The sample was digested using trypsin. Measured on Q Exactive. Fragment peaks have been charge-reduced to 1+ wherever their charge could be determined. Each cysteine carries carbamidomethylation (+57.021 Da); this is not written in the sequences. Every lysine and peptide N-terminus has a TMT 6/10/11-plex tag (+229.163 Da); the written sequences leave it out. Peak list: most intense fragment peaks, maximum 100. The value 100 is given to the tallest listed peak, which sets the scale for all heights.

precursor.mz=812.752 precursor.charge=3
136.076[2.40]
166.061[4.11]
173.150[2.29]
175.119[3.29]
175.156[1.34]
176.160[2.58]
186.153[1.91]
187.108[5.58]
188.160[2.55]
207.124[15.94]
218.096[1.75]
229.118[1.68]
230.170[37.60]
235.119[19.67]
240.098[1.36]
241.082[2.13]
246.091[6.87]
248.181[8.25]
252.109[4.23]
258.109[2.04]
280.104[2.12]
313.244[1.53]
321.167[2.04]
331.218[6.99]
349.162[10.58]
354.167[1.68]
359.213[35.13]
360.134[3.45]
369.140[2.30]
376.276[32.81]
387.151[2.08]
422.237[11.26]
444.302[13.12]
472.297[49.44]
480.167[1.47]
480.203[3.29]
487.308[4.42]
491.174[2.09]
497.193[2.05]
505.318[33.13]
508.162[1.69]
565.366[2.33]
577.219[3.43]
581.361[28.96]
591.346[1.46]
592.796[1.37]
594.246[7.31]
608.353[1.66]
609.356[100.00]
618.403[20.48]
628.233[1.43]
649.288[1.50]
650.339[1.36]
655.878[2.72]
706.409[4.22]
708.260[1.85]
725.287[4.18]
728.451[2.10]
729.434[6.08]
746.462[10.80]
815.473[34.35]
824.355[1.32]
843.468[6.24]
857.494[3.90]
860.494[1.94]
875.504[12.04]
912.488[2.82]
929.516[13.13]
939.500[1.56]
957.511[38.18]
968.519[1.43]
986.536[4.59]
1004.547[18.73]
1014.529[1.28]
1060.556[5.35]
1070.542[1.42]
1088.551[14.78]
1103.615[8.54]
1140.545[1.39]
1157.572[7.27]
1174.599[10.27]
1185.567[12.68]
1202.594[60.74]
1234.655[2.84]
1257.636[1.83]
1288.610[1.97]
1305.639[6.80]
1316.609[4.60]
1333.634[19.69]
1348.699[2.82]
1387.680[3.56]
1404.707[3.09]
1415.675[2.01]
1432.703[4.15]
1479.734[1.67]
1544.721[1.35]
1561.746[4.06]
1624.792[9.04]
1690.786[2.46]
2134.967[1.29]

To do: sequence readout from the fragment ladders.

The precursor ion (m/z 812.752, charge 3+) has a neutral mass of 2435.234 Da.

y ladder, starting at 19.018 for water plus a proton, read from the C-terminus:
y1 376.276: +357.258 = K(+229.16)
y2 505.318: +129.042 = E
y3 618.403: +113.085 = L/I
y4 746.462: +128.059 = Q
y5 875.504: +129.042 = E
y6 1004.547: +129.043 = E
y7 1103.615: +99.068 = V
y8 1234.655: +131.040 = M
y9 1348.699: +114.044 = N
y10 1479.734: +131.035 = M
The gap from the last y ion to the whole peptide (MH+) is 956.51, which corresponds to an open gap

b-ion series, N-terminus onward, starting at 1.007 (a proton):
b1 359.213: +358.206 = E with the terminal +229.16
b2 472.297: +113.084 = L/I
b3 609.356: +137.059 = H
b4 706.409: +97.053 = P
b5 843.468: +137.059 = H
b6 957.511: +114.043 = N
b7 1088.551: +131.040 = M
b8 1202.594: +114.043 = N
b9 1333.634: +131.040 = M
b10 1432.703: +99.069 = V
b11 1561.746: +129.043 = E
b12 1690.786: +129.040 = E

For the matched peptide, EIHPHNMNMVEEQIEK, the calculated mass is 2435.234 Da. The ladders do not distinguish L from I.

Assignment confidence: 99%
Fragment assignments:
  207.124 internal HP-CO
  218.096 internal NM-CO
  229.118 internal VE
  230.170 cleaved tag
  235.119 internal HP
  240.098 internal EQ-H2O
  246.091 internal NM
  252.109 internal HN
  258.109 internal EQ
  331.218 a1
  349.162 internal PHN
  359.213 b1
  360.134 internal NMN
  369.140 internal EEQ-H2O
  376.276 y1
  387.151 internal EEQ
  422.237 b5(2+)
  444.302 a2
  472.297 b2
  480.203 internal PHNM
  487.308 y2-H2O
  491.174 internal NMNM
  497.193 internal HNMN
  505.318 y2
  581.361 a3
  591.346 b3-H2O
  592.796 b8-H2O(2+)
  594.246 internal PHNMN
  609.356 b3
  618.403 y3
  706.409 b4
  725.287 internal PHNMNM
  728.451 y4-H2O
  729.434 y4-NH3
  746.462 y4
  815.473 a5
  843.468 b5
  857.494 y5-H2O
  875.504 y5
  929.516 a6
  939.500 b6-H2O
  957.511 b6
  986.536 y6-H2O
  1004.547 y6
  1060.556 a7
  1070.542 b7-H2O
  1088.551 b7
  1103.615 y7
  1174.599 a8
  1185.567 b8-NH3
  1202.594 b8
  1234.655 y8
  1305.639 a9
  1316.609 b9-NH3
  1333.634 b9
  1348.699 y9
  1404.707 a10
  1415.675 b10-NH3
  1432.703 b10
  1479.734 y10
  1544.721 b11-NH3
  1561.746 b11
  1690.786 b12